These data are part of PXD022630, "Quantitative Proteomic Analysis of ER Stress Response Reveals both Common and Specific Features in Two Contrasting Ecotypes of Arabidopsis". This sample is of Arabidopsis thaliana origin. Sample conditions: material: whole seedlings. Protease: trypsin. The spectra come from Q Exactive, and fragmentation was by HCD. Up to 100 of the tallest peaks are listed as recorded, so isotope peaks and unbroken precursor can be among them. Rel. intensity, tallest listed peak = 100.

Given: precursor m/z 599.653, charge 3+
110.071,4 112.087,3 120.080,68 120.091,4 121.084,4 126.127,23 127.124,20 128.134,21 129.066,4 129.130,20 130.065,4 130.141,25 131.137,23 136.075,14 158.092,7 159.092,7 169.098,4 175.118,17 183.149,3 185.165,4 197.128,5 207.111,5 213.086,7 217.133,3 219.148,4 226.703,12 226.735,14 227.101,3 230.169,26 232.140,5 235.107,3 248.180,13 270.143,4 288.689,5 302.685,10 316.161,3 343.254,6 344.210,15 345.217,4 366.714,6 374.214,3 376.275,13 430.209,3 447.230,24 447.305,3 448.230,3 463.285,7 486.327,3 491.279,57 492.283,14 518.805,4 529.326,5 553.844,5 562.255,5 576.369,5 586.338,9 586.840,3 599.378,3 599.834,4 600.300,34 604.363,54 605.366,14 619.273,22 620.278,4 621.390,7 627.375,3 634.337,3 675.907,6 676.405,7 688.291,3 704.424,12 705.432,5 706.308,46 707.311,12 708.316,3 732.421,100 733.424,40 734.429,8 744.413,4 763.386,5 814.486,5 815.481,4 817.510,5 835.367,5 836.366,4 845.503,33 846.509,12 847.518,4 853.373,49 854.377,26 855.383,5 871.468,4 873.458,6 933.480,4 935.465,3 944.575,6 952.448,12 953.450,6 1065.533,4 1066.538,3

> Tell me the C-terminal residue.
Arginine, i.e. R.

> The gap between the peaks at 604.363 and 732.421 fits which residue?
A residue mass of 128.059, that of glutamine (Q), matches the observed gap of 128.058.

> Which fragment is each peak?
  175.118 y1 +R
  232.140 y2 +G
  447.230 y4 +NT
  562.255 y5 +D
  619.273 y6 +G
  706.308 y7 +S
  853.373 y8 +F
  952.448 y9 +V
  1065.533 y10 +L
  344.210 b1 +[TMT6plex]-N
  491.279 b2 +F
  604.363 b3 +L
  732.421 b4 +Q
  845.503 b5 +L
  944.575 b6 +V
  158.092 y1-NH3
  316.161 y3-NH3
  430.209 y4-NH3
  688.291 y7-H2O
  835.367 y8-H2O
  463.285 a2
  576.369 a3
  704.424 a4
  817.510 a5
  207.111 int FS-CO
  235.107 int FS
  112.087 immonium R-NH3
  120.080 immonium F
  230.169 intact tag
  126.127 tag reporter
  127.124 tag reporter
  128.134 tag reporter
  129.130 tag reporter
  130.141 tag reporter
  131.137 tag reporter
  121.084 immonium F 13C
  345.217 b1 13C
  448.230 y4 13C
  492.283 b2 13C
  605.366 b3 13C
  620.278 y6 13C
  705.432 a4 13C
  707.311 y7 13C
  708.316 y7 13C2
  733.424 b4 13C
  734.429 b4 13C2
  836.366 y8-H2O 13C
  846.509 b5 13C
  847.518 b5 13C2
  854.377 y8 13C
  855.383 y8 13C2
  953.450 y9 13C
  1066.538 y10 13C

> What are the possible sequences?
[TMT6plex]-NFLQLVFSGDNTGR (confidence 99%)

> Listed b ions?
b1, b2, b3, b4, b5 and b6.

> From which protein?
Replication factor C subunit 1 (AT9943_LOCUS19747, A0A7G2FCM3), residues 208 to 221 (shared; other genes: 1).

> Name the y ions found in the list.
y1, y2, y4, y5, y6, y7, y8, y9 and y10.